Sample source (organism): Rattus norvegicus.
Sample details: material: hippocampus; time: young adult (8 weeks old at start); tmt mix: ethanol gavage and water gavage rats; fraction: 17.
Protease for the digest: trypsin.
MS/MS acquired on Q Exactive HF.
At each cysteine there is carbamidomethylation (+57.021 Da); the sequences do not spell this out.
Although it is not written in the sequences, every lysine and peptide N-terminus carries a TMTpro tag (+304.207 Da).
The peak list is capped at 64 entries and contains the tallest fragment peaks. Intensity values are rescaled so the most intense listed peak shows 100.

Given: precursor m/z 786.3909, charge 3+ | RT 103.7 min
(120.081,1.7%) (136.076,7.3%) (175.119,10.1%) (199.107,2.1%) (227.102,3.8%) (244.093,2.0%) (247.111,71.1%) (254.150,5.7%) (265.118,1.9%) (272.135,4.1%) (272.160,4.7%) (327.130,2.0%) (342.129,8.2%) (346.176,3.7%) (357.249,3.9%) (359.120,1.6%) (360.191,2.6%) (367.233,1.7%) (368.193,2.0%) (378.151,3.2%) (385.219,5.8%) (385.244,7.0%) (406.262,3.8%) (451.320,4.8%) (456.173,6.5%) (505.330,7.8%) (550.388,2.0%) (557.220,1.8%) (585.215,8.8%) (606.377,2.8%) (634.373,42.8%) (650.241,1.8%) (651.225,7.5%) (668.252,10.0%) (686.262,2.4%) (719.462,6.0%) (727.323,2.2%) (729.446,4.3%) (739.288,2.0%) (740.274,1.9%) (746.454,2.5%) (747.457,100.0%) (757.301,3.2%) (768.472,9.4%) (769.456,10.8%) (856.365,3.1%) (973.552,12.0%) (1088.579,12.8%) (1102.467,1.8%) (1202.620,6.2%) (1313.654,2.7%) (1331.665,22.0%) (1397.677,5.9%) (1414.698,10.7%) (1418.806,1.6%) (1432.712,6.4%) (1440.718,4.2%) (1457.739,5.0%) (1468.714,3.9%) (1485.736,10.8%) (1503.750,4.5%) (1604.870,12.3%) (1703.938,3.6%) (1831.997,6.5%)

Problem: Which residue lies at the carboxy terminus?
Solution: Methionine, M.

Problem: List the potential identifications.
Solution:
  TVELPEDNETAVYTLMPM, probability 99%

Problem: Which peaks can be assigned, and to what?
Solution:
136.076 → immonium Y
199.107 → int. PE-CO
227.102 → int. PE
244.093 → int. NE
247.111 → y2+
254.150 → int. TAV-H2O
265.118 → int. YT
272.160 → int. TAV
342.129 → int. PED
359.120 → int. EDN
378.151 → y3+
406.262 → b1+
456.173 → int. PEDN
505.330 → b2+
585.215 → int. PEDNE
606.377 → a3+
634.373 → b3+
686.262 → int. PEDNET
719.462 → a4+
729.446 → b4-H2O+
747.457 → b4+
973.552 → b6+
1088.579 → b7+
1202.620 → b8+
1313.654 → b9-H2O+
1331.665 → b9+
1414.698 → b10-H2O+
1432.712 → b10+
1485.736 → b11-H2O+
1503.750 → b11+

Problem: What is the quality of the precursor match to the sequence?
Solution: The error is +0.2 ppm, given a calculated m/z of 786.3907.

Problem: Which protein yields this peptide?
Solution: E3 ubiquitin-protein ligase HACE1 (Hace1, D3ZBM7), residues 20 to 37.

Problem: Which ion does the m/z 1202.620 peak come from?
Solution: mz=1202.620; ion=b8+; description=the first 8 residues (TVELPEDN), charge 1+

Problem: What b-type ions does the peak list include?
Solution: b1, b2, b3, b4, b6, b7, b8, b9, b10 and b11.